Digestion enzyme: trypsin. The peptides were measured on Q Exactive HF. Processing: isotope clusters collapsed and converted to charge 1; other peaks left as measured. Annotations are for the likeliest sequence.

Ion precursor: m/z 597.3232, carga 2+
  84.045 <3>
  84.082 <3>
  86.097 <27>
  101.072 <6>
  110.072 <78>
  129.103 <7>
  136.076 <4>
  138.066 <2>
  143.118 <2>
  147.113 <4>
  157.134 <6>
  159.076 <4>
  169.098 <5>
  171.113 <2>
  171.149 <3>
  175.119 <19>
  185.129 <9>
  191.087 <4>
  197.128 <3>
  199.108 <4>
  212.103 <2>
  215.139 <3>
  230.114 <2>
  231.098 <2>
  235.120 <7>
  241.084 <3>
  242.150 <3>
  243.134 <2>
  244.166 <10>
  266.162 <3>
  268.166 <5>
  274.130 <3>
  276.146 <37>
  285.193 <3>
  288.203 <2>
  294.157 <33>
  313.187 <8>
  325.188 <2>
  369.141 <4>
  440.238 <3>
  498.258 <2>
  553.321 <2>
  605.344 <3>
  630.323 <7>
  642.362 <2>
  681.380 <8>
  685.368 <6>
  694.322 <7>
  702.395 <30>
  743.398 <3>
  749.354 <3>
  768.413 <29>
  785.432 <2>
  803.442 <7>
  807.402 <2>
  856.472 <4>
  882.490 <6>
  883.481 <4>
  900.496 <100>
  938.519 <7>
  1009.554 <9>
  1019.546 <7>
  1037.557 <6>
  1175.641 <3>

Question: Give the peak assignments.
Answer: 175.119 [y1], 288.203 [y2], 605.344 [y5], 702.395 [y6], 803.442 [y7], 900.496 [y8], 1037.557 [y9], 294.157 [b3], 685.368 [y6-NH3], 785.432 [y7-H2O], 882.490 [y8-H2O], 276.146 [b3-H2O], 129.103 [a2], 266.162 [a3], 171.113 [internal-PT-CO], 199.108 [internal-PT], 235.120 [internal-HP], 86.097 [imm. L/I], 110.072 [imm. H], 136.076 [imm. Y]

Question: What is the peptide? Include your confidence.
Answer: GVHPTPPGYLR
How sure: 99%
Runners-up: none